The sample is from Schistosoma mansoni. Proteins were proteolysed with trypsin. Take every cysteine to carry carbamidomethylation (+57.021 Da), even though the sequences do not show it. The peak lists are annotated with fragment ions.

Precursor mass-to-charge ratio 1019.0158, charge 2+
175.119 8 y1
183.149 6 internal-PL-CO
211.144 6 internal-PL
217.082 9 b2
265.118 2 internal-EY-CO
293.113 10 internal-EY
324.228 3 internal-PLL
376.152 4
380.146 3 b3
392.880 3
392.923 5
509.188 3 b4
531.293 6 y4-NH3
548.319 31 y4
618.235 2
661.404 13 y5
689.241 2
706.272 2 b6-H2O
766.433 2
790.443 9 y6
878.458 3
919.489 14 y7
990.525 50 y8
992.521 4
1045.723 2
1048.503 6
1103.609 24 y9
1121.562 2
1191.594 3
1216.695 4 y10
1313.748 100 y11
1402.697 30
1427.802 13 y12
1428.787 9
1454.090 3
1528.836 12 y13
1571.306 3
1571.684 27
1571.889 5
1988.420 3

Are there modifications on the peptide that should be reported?
Nope.

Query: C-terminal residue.
Arginine (R)

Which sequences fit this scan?
SEYETNPLLAEEIPLYR [secure, 99%]